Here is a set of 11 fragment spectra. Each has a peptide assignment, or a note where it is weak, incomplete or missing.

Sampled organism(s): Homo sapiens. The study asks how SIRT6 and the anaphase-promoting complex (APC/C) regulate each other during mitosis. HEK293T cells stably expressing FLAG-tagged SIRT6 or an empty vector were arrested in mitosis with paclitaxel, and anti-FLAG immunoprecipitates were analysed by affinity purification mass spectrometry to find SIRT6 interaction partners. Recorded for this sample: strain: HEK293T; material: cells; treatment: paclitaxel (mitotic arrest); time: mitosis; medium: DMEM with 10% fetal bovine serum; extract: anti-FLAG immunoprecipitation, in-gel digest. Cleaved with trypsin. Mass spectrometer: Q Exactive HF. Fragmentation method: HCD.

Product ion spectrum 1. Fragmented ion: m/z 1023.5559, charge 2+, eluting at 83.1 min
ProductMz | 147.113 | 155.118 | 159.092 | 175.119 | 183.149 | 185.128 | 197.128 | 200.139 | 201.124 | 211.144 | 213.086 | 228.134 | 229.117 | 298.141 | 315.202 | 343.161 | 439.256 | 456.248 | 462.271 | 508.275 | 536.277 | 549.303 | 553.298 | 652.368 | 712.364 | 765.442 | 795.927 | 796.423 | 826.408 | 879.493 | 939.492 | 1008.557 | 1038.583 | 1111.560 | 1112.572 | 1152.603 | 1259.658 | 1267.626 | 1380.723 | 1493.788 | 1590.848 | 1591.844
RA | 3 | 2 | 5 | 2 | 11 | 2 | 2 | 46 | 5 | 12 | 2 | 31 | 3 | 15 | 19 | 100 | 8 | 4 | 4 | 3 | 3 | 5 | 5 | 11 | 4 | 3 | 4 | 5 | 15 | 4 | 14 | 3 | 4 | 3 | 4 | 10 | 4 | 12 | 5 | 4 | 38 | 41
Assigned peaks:
147.11	y1+
183.15	internal IP-CO
200.14	a2+
201.12	y2-NH3+
211.14	internal IP
228.13	b2+
229.12	internal LD
315.20	y3+
343.16	b3+
439.26	internal LDIP
456.25	b4+
462.27	y4+
549.30	y5+
553.30	b5+
652.37	internal PLLDNV
712.36	y6+
795.93	y14++
796.42	y14++ isotope
826.41	y7+
939.49	y8+
1152.60	y10+
1267.63	y11+
1380.72	y12+
1493.79	y13+
1590.85	y14+
1591.84	y14+ isotope
Peptide matches:
#1 [Carbamidomethyl]-GLDIPLLDNVINYSFPAK [0.70]
#2 none of these [0.30]

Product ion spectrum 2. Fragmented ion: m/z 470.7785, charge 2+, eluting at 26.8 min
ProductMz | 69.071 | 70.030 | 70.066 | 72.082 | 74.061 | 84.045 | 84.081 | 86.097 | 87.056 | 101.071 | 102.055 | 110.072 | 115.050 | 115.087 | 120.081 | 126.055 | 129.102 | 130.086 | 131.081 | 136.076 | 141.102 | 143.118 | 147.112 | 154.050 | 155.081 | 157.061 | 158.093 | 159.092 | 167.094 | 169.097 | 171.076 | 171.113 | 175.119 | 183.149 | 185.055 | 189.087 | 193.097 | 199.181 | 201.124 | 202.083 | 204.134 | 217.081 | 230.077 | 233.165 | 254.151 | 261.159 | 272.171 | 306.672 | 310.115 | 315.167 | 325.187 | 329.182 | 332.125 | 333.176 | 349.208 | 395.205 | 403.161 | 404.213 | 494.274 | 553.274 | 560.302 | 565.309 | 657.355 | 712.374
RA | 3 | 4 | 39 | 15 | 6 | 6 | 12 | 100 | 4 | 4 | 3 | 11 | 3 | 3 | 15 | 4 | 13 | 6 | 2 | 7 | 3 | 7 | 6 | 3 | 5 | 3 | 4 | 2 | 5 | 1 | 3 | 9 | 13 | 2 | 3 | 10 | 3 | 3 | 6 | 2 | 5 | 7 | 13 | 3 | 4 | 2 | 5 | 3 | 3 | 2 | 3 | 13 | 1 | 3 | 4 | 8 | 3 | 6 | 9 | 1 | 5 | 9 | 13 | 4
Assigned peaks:
70.07	imm P
72.08	imm V
84.08	imm K-NH3
86.10	imm L/I
129.10	y1-H2O+
130.09	y1-NH3+
143.12	a2+
147.11	y1+
155.08	internal PG
171.11	b2+
254.15	internal PGV
315.17	y2-H2O+
325.19	internal GLPG
329.18	y6++
333.18	y2+
404.21	y3+
560.30	y5+
657.36	y6+
Peptide matches:
#1 IGLPGVAE[Carbamidomethyl]K [0.75]
#2 none of these [0.25]

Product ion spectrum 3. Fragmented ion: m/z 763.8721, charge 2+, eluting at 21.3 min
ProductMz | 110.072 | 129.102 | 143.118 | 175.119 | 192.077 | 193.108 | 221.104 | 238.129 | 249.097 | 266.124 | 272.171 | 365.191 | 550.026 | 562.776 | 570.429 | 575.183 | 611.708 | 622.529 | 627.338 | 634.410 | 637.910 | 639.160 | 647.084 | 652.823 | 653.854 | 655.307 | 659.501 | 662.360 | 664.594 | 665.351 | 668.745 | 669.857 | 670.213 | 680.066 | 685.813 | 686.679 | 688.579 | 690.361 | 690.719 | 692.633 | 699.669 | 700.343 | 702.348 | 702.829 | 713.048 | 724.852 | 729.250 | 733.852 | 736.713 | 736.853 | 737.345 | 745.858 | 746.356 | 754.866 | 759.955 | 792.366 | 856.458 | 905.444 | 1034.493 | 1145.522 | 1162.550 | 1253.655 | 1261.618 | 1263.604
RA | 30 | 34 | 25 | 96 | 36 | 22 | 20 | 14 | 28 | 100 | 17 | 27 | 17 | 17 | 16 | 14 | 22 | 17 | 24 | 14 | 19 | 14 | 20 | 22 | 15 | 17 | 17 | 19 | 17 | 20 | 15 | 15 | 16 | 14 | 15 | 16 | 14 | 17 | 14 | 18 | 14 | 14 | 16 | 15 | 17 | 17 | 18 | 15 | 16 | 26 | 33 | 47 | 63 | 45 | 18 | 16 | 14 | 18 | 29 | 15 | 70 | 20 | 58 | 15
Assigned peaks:
110.07	imm H
175.12	y1+
238.13	a2+
266.12	b2+
365.19	b3+
754.87	prec-H2O++
792.37	y6+
905.44	y7+
1034.49	y8+
1145.52	y9-NH3+
1162.55	y9+
1261.62	y10+
Peptide matches:
#1 AH[Carbamidomethyl]VQELLQC[Carbamidomethyl]SER [0.40]
#2 [Carbamidomethyl]-AHVQELLQC[Carbamidomethyl]SER [0.30]
#3 none of these [0.30]

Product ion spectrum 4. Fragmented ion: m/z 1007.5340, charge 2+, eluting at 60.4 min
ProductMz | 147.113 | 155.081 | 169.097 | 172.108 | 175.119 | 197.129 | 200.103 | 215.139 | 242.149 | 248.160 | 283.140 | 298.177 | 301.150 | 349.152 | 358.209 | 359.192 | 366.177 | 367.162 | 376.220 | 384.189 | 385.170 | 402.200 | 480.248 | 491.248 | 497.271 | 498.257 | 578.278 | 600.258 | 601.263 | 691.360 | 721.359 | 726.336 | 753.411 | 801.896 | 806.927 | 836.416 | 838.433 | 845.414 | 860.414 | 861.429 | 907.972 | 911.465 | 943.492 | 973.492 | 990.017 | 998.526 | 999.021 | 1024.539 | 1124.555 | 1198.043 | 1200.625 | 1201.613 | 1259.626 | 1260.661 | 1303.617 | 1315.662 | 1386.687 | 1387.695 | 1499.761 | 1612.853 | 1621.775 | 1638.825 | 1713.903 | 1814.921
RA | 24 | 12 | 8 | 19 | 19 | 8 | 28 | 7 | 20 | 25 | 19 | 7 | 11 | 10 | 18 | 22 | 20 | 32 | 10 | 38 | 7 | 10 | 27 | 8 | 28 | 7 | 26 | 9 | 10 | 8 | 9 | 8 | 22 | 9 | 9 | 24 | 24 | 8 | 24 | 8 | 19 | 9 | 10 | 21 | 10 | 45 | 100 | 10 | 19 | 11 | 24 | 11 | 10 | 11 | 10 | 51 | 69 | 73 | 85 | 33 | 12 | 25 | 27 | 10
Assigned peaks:
147.11	y1+
172.11	a2+
197.13	internal TI-H2O
200.10	b2+
215.14	internal TI
248.16	y2+
283.14	b3-H2O+
301.15	b3+
358.21	y3-H2O+
359.19	y3-NH3+
376.22	y3+
384.19	b4-H2O+
385.17	b4-NH3+
402.20	b4+
491.25	y4+
497.27	b5-H2O+
498.26	b5-NH3+
578.28	y5+
691.36	y6+
806.93	y14++
836.42	b8+
838.43	y7+
907.97	y16++
943.49	y17++
998.53	prec-H2O++
999.02	prec-NH3++
1315.66	y11+
1386.69	y12+
1387.70	y12+ isotope
1499.76	y13+
1612.85	y14+
1638.83	b15+
1713.90	y15+
1814.92	y16+
Peptide matches:
#1 QATTIIADNIIFLSDQTK, carrying a sodium ion in place of a proton (+21.982 Da) at an undetermined site [0.90]
Protein's organism: Homo sapiens

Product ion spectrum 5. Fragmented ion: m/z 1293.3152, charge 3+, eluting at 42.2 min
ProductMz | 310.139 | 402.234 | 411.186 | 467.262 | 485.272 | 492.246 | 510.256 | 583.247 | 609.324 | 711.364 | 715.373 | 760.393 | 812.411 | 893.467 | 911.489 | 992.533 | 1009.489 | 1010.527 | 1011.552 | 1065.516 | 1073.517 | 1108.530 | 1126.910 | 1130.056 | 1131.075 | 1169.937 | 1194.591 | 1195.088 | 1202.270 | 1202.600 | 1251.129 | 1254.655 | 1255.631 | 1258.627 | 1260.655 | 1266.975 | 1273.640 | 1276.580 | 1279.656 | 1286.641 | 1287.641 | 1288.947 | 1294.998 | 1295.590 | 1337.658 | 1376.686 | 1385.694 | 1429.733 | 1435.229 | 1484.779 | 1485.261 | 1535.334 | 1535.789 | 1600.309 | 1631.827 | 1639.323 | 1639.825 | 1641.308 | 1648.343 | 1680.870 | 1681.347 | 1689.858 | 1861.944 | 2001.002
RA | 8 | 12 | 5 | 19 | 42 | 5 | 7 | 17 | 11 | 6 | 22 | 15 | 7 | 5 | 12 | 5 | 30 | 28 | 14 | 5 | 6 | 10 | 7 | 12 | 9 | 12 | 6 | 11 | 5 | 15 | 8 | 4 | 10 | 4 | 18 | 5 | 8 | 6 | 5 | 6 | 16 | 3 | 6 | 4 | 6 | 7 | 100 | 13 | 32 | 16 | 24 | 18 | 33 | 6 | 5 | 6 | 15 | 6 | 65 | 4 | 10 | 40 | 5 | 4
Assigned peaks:
402.23	b4+
485.27	b5-H3PO4+
583.25	b5+
711.36	b7-H3PO4+
715.37	y13++
760.39	y7+
812.41	b8-H3PO4+
911.49	b9-H3PO4+
1009.49	y19++
1073.52	b20++
1108.53	b10+
1130.06	y21++
1194.59	y22++
1195.09	y22++ isotope
1251.13	y23++
1255.63	y12-H2O+
1260.66	prec-H3PO4+++
1273.64	y12+
1286.64	y24++
1287.64	prec-NH3+++
1376.69	y26-H2O++
1385.69	y26++
1429.73	y13+
1435.23	y27++
1484.78	y28++
1639.32	y31-H2O++
1639.83	y31-NH3++
1648.34	y31++
1689.86	y32-H3PO4++
Peptide matches:
#1 SSVKT[Phospho]PETVVPTALELQPSTSTDRPVTSEPTSQATR [0.80]
#2 none of these [0.20]

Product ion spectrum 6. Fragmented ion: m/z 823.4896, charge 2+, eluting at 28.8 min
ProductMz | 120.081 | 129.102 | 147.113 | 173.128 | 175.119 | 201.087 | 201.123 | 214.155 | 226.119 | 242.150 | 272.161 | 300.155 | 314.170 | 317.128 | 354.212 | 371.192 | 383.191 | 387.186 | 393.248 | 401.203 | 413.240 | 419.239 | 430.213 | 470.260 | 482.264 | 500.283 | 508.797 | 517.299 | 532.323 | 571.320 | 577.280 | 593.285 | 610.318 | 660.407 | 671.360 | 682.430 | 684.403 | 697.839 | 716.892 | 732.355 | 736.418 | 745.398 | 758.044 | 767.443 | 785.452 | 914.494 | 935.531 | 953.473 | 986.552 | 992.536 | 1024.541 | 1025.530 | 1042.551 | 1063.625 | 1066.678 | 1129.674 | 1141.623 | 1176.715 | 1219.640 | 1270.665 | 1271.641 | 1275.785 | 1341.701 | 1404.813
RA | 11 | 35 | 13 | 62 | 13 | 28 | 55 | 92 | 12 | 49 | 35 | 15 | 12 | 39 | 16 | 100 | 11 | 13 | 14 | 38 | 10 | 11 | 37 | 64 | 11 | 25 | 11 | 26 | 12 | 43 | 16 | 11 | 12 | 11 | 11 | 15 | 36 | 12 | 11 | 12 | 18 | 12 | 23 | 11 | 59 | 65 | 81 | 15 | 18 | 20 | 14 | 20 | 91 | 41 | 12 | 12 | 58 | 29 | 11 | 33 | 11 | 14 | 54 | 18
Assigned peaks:
129.10	y1-H2O+
147.11	y1+
214.16	a2+
242.15	b2+
371.19	b3+
387.19	y3-NH3+
419.24	internal PAHI
470.26	b4+
500.28	b9-NH3++
508.80	b9++
517.30	y4+
532.32	internal PAHIL
767.44	y6+
935.53	y8+
1063.63	y9+
1129.67	b10+
1176.72	y10+
1275.79	y11+
1404.81	y12+
Peptide matches:
#1 [Carbamidomethyl]-ALEVIKPAHILQEK [0.60]
#2 none of these [0.40]

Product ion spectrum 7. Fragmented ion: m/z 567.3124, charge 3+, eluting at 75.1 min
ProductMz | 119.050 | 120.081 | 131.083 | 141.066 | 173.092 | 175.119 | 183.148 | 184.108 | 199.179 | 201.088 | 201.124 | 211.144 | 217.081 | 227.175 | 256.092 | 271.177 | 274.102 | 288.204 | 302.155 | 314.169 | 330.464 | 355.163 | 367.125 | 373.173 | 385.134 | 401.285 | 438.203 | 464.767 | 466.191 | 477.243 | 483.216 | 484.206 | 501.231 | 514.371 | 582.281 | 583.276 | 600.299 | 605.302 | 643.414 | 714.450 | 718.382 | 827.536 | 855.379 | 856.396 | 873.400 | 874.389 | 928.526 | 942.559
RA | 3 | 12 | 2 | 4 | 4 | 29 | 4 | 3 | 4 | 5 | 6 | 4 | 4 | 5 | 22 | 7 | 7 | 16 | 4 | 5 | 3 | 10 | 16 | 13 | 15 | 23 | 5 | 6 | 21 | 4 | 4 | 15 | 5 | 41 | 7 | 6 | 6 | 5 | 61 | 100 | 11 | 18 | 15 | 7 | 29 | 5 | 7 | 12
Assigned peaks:
173.09	internal AE-CO
175.12	y1+
199.18	internal LL-CO
201.09	internal AE
201.12	internal TV
217.08	internal TD
227.18	internal LL
256.09	internal N[Deamidated]GT-H2O
271.18	y2-NH3+
274.10	internal N[Deamidated]GT
288.20	y2+
314.17	internal IAE
373.17	internal N[Deamidated]GTV
385.13	b4-NH3+
401.29	y3+
483.22	b5-H2O+
484.21	b5-NH3+
501.23	b5+
514.37	y4+
583.28	b6-NH3+
600.30	b6+
643.41	y5+
714.45	y6+
827.54	y7+
855.38	b9-H2O+
873.40	b9+
942.56	y8+
Peptide matches:
#1 QN[Deamidated]GTVVGTDIAELLLR [0.99]
Modifications: deamidation on N2 | Theoretical neutral mass: 1698.9152 Da | Protein's organism: Homo sapiens

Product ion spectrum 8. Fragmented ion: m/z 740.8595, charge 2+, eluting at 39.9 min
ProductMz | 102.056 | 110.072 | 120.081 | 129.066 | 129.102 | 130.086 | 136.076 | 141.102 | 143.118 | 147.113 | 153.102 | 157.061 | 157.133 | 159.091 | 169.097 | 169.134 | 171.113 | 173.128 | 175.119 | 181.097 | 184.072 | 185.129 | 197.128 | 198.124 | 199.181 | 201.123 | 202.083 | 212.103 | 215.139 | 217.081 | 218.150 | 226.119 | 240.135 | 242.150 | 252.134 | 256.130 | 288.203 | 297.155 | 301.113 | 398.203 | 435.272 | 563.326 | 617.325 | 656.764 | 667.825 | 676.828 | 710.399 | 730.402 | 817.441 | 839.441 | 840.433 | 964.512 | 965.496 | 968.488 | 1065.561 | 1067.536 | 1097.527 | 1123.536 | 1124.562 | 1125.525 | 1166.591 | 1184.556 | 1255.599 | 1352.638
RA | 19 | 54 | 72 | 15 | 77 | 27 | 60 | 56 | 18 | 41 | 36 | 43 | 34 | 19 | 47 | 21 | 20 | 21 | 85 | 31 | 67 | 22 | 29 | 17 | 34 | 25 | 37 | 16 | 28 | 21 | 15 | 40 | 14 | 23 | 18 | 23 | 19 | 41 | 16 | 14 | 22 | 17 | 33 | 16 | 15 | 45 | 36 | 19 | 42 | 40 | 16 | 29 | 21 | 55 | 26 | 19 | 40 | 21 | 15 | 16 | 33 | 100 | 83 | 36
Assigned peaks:
102.06	imm E
120.08	imm F
129.07	b1+
175.12	y1+
198.12	a2+
226.12	b2+
256.13	internal PAS
288.20	y2+
297.16	b3+
435.27	y3+
563.33	y4+
667.83	y11-H2O++
676.83	y11++
710.40	y5+
839.44	y6+
968.49	y7+
1097.53	y8+
1184.56	y9+
1255.60	y10+
1352.64	y11+
Peptide matches:
#1 [Carbamidomethyl]-APASEEEFQFLR [0.85]
#2 none of these [0.15]
Modifications: carbamidomethylation on the N-terminus | Theoretical neutral mass: 1479.6994 Da | Protein's organism: Homo sapiens

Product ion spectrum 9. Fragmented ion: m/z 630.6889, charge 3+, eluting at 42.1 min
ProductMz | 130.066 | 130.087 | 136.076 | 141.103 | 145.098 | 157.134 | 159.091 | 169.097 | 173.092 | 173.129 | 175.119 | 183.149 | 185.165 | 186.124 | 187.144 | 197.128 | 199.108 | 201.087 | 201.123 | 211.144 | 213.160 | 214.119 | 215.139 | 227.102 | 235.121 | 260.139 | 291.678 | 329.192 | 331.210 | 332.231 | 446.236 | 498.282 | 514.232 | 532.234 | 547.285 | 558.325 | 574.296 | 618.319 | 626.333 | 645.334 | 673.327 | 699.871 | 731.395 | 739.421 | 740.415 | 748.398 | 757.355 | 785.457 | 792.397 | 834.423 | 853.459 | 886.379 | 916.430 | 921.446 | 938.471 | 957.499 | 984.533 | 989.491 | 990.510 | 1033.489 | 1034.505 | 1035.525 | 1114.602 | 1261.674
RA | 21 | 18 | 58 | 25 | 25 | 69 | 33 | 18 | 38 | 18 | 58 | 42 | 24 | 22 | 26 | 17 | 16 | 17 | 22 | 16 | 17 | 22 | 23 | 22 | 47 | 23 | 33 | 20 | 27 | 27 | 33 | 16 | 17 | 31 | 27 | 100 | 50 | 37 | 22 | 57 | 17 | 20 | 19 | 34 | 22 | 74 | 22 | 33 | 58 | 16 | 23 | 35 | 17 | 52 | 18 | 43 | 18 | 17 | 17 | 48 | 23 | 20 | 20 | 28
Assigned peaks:
130.09	y1-NH3+
157.13	a2+
332.23	y2+
446.24	b8++
558.33	y4+
699.87	y11++
748.40	y12++
785.46	y6+
853.46	y14++
1114.60	y9+
1261.67	y10+
Peptide matches:
#1 ALPLPHFDTINLPEK[Carbamidomethyl]K [0.60]
#2 ALPLPHFDTINLPEKK[Carbamidomethyl] [0.15]
#3 none of these [0.25]

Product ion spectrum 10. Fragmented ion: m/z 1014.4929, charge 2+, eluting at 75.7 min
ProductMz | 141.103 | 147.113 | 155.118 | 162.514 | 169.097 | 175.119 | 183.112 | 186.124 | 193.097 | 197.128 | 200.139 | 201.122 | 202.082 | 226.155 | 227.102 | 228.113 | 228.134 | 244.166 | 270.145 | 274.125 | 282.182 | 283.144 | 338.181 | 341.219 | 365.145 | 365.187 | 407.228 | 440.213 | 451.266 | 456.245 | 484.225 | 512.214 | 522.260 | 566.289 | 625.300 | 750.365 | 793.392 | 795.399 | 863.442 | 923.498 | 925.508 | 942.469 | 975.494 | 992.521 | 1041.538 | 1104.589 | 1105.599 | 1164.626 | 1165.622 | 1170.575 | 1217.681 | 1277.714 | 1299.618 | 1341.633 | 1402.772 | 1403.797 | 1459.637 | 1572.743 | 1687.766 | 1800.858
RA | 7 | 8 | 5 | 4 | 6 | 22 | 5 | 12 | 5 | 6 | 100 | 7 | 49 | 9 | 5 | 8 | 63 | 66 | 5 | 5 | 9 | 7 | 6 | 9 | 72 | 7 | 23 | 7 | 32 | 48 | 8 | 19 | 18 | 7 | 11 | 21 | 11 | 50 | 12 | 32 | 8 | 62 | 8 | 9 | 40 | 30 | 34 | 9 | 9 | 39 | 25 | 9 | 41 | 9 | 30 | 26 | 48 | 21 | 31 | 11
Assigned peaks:
175.12	y1+
200.14	a2+
228.13	b2+
338.18	y2+
341.22	b3+
451.27	y3+
456.25	b4+
566.29	y4+
795.40	y7+
942.47	y8+
1041.54	y9+
1170.58	y10+
1299.62	y11+
1459.64	y12+
1572.74	y13+
1687.77	y14+
1800.86	y15+
Peptide matches:
#1 [Carbamidomethyl]-GLLDLC[Carbamidomethyl]EEVFGTADLYR [0.65]
#2 none of these [0.35]

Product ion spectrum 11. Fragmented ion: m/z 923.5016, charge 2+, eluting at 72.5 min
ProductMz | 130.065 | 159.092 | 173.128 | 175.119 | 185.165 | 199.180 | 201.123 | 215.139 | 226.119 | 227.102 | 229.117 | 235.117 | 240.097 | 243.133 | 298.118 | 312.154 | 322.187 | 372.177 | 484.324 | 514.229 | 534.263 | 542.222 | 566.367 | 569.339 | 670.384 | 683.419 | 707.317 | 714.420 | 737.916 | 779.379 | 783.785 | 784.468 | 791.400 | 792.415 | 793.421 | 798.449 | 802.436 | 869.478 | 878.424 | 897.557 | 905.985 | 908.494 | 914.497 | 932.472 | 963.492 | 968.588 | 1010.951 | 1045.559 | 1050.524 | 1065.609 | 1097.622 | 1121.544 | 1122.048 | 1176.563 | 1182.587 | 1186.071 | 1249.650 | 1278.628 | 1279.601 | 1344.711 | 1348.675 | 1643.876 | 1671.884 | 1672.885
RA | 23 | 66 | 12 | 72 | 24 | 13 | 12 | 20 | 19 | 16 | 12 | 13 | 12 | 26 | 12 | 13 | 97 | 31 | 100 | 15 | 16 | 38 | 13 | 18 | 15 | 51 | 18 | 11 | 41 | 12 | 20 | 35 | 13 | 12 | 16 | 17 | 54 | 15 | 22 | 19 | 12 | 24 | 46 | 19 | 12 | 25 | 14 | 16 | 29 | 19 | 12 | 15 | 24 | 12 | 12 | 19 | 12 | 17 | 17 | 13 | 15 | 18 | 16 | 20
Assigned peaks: -
Peptide matches: unidentified